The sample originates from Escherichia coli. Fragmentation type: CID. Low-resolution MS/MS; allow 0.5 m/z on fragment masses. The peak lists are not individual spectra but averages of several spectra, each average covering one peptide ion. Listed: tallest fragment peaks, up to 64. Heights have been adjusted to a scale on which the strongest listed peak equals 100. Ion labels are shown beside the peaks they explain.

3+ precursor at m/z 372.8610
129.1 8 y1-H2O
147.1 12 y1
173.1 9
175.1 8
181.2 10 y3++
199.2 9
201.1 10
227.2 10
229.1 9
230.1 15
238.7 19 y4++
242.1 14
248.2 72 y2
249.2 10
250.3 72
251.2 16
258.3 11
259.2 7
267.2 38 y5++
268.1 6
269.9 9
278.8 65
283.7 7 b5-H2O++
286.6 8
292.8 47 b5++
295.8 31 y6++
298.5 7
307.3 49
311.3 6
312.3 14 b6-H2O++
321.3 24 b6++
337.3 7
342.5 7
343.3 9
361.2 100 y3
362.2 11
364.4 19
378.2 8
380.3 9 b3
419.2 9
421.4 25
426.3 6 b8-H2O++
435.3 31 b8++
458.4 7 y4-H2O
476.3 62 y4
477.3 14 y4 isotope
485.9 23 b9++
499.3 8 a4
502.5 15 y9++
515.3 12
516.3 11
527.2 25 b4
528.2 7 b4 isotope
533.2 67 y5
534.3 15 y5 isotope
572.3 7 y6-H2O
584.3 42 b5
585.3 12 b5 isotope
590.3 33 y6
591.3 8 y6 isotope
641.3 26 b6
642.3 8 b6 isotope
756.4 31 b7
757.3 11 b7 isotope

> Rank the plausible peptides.
LHEFGGDITK
ID confidence: 0.99
Competing matches: nothing close

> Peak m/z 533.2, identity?
At m/z 533.2: y5, corresponding to the last 5 residues (GDITK), charge 1+.

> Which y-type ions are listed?
y1, y2, y3, y4, y5, y6 and y9.

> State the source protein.
Serine/threonine kinase YeaG (yeaG, P0ACY3), residues 184 to 193.